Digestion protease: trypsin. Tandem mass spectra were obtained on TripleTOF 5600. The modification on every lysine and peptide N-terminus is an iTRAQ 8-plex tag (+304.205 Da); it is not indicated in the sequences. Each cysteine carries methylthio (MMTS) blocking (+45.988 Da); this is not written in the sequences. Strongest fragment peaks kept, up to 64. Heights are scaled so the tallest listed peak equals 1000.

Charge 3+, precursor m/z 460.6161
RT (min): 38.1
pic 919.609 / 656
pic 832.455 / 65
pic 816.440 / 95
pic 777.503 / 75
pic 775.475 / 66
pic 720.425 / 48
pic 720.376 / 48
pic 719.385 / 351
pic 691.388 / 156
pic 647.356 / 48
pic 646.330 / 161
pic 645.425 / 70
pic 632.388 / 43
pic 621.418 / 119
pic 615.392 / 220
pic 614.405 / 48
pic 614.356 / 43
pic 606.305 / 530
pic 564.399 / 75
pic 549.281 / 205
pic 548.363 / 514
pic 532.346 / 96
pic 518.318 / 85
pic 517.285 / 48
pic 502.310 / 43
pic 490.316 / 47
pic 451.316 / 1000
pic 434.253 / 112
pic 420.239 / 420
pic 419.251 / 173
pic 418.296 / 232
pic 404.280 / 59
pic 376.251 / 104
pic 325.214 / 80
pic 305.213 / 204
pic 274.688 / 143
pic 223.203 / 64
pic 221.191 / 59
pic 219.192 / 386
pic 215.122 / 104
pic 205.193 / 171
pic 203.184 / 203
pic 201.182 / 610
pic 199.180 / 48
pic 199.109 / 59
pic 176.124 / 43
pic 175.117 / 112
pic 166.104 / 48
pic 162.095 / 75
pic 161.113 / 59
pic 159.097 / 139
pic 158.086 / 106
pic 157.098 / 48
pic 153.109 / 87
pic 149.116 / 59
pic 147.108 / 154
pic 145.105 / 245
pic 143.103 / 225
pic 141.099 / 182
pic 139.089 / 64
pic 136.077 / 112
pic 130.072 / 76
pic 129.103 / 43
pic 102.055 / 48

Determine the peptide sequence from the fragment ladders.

The neutral mass calculated from the precursor m/z 460.6161 and charge 3+ is 1378.826 Da.

y series, read from the C-terminus, beginning at water plus a proton (19.018):
y1 451.316: +432.298 = K(+304.21)
y2 564.399: +113.083 = L/I
y3 621.418: +57.019 = G
From: last y ion; to: whole peptide (MH+); difference: 758.42 = a stretch of undetermined residues

b series read N-terminus first; origin at a proton (1.007):
b1 420.239: +419.232 = D with the terminal +304.21
b2 517.285: +97.046 = P
b3 646.330: +129.045 = E
b5 816.440: +170.110 = a gap that could be A + V, or G + L/I
MH+ minus water minus the last b ion: 545.38 = a gap that could be K(+304.21) + L/I

From b 646.330, y 621.418 and the neutral mass: 113.09 = L/I

With a calculated mass of 1378.828 Da, DPELGLK is the matched peptide. Caveat: nothing in these steps tells L from I.

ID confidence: good, 90%
Lower-ranked matches: EDGLLPK, speculative, 5%
Peak labels under the best match: 451.316 y1, 564.399 y2, 621.418 y3, 420.239 b1, 517.285 b2, 646.330 b3, 816.440 b5, 102.055 imm E, 305.213 tag ion